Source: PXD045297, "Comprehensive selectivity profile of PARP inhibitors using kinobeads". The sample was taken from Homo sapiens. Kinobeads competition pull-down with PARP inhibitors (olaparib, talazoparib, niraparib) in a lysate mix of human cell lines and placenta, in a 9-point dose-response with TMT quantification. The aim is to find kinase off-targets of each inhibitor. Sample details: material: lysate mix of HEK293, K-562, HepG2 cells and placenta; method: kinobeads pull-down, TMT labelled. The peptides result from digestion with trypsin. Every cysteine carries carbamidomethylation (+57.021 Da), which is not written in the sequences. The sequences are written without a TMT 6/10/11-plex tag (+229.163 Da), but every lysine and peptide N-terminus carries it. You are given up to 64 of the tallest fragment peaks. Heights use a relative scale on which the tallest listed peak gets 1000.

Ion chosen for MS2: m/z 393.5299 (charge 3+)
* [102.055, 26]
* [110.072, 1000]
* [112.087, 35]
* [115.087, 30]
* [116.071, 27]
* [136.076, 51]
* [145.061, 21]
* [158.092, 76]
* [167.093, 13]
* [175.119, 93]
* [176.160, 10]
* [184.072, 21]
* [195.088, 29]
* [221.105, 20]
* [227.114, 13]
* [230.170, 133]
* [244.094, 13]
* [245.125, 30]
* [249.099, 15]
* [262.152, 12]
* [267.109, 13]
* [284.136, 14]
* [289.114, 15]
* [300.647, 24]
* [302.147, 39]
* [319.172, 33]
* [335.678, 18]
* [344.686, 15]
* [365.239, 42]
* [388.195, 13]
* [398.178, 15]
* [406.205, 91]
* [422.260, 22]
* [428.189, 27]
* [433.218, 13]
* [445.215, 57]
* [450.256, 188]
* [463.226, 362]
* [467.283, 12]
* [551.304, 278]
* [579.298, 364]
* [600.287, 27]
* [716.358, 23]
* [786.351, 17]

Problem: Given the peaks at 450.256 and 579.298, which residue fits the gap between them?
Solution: For a gap of 129.042, the match is glutamine (Q) with deamidation, with residue mass 129.043.

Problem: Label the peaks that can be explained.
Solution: 175.119 y1, 262.152 y2, 319.172 y3, 406.205 y4, 463.226 y5, 600.287 y6, 300.647 y6^2, 786.351 y8, 450.256 b2, 579.298 b3, 716.358 b4, 158.092 y1-NH3, 245.125 y2-NH3, 302.147 y3-NH3, 388.195 y4-H2O, 445.215 y5-H2O, 365.239 a1, 422.260 a2, 551.304 a3, 145.061 int. GS, 167.093 int. HG-CO, 195.088 int. HG, 267.109 int. Q(deam)H, 289.114 int. GSGS, 110.072 imm H, 112.087 imm R-NH3, 136.076 imm Y, 230.170 whole tag

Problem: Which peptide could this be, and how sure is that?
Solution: YGQ(deam)HGSGSR
Conf.: 99%
Alternatives: none close

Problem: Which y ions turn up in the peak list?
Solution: y1, y2, y3, y4, y5, y6 and y8.